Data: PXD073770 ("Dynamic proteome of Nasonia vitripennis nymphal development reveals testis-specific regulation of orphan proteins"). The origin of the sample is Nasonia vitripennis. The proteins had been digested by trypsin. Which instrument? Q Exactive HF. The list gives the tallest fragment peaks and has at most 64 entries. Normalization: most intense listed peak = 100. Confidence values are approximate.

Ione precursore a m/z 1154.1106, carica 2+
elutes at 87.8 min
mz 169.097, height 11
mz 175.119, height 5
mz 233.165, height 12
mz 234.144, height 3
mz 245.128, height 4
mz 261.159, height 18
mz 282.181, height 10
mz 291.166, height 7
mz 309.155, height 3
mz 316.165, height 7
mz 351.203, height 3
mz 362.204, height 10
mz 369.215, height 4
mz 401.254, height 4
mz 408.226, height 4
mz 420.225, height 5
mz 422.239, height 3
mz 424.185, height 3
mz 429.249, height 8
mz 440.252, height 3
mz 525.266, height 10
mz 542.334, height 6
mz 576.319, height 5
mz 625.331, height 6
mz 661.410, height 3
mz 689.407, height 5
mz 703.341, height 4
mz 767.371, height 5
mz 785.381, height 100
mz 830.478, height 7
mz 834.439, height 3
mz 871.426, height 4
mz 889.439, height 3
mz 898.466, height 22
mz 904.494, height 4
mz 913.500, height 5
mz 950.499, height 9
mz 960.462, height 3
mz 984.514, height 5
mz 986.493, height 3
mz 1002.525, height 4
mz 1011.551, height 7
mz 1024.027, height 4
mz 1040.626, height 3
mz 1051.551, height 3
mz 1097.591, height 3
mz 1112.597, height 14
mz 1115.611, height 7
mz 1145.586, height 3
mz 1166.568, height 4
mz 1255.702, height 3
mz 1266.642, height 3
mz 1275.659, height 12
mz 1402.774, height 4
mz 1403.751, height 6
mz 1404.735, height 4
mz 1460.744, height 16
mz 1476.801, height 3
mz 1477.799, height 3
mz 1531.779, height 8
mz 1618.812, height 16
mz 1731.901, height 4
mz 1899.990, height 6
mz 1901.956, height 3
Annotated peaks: {"785.381": "y7", "898.466": "y8", "261.159": "b2", "1460.744": "y13", "1618.812": "y15", "1112.597": "y10", "233.165": "a2", "1275.659": "y11", "169.097": "internal PA", "282.181": "internal PAL", "525.266": "y5", "362.204": "y4", "950.499": "y18++", "1531.779": "y14", "429.249": "internal LFPA", "291.166": "y3", "1011.551": "y9", "316.165": "internal FPA", "1899.990": "y18", "689.407": "b6", "576.319": "b5", "767.371": "y7-H2O", "369.215": "internal PALS", "1024.027": "y19++", "904.494": "b9", "408.226": "b3", "245.128": "internal FP", "1731.901": "y16", "440.252": "internal PALSA", "424.185": "internal PYY", "661.410": "a6", "234.144": "y2", "1145.586": "p-NH3++"}
Sequence: FLFPALSAGQYTIIPYYAGSK
Confidence: 99%
Mods: none | Molecular formula: C113H163N23O29 | Theoretical neutral mass: 2306.1987 Da | Mass error: +3.4 ppm | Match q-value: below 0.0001 | Protein match: Nodal modulator 1 (100118729, A0A7M7H8G7) | Organism: Nasonia vitripennis | Precursor neutral mass: 2306.207 Da